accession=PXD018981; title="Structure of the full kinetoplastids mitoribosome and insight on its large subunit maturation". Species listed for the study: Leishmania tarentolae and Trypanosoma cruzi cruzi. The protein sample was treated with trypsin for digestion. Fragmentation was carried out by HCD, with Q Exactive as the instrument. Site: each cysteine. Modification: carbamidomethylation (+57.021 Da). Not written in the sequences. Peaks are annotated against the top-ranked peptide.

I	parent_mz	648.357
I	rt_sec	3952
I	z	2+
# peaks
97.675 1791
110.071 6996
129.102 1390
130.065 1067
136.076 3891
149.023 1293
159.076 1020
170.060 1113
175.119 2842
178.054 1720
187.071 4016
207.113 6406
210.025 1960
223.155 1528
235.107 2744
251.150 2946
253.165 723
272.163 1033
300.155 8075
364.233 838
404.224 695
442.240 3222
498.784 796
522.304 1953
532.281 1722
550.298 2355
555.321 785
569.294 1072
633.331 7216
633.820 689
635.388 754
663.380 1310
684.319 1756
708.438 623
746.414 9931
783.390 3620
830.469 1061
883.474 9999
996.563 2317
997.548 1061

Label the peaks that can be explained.
175.119: y1; 404.224: y3; 532.281: y4; 633.331: y5; 746.414: y6; 883.474: y7; 442.240: y7++; 996.563: y8; 498.784: y8++; 555.321: y9++; 187.071: b2; 300.155: b3; 550.298: b5; 663.380: b6; 159.076: a2; 272.163: a3; 522.304: a5; 635.388: a6; 223.155: int. LH-CO; 251.150: int. LH; 364.233: int. LLH; 110.071: imm. H

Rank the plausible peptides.
GELLHLTQQTR 0.99

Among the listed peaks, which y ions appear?
y1, y3, y4, y5, y6, y7, y8 and y9.

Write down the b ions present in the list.
b2, b3, b5 and b6.